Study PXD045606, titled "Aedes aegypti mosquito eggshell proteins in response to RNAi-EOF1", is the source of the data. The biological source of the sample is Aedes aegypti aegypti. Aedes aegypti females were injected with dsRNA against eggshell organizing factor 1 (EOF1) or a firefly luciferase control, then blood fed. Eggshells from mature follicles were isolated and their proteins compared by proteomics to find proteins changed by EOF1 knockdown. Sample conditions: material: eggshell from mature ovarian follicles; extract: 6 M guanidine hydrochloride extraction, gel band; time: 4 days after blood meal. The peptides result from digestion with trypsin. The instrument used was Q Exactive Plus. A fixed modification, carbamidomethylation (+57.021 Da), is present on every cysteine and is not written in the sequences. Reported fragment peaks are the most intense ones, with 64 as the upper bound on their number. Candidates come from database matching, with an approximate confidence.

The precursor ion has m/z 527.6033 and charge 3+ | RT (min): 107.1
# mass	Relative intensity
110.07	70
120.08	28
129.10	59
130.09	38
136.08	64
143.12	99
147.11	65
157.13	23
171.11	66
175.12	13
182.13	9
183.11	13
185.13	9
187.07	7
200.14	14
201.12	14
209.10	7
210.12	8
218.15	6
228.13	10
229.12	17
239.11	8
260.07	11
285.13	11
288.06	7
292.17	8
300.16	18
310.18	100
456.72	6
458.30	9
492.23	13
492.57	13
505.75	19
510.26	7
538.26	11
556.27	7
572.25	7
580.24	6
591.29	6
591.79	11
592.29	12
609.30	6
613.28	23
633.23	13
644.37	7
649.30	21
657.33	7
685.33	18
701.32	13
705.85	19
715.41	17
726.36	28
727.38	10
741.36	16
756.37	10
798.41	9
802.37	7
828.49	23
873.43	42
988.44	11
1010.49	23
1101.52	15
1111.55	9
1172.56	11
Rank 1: VALDATHFLSTDYK
Conf.: 99%
Chemical formula: C72H109N17O23
Monoisotopic mass: 1579.7882 Da
Error: -0.1 ppm
Matched intensity: 74%
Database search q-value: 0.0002
Measured neutral mass: 1579.788 Da
Residues whose order the peaks leave open: S10-D12
Peaks accounted for: 110.07 is immonium H, 120.08 is immonium F, 129.10 is y1-H2O, 130.09 is y1-NH3, 136.08 is immonium Y, 143.12 is a2, 147.11 is y1, 157.13 is int AL-CO, 171.11 is b2, 183.11 is int LS-H2O, 185.13 is int AL, 187.07 is int DA, 201.12 is int LS, 229.12 is int LD, 239.11 is int TH, 285.13 is int HF, 292.17 is y2-H2O, 300.16 is int ALD, 310.18 is y2, 505.75 is y8++, 556.27 is y9++, 591.79 is y10++, 592.29 is y10++ isotope, 613.28 is y5, 649.30 is y11++, 705.85 is y12++, 726.36 is y6, 741.36 is y13++, 873.43 is y7, 1010.49 is y8, 1111.55 is y9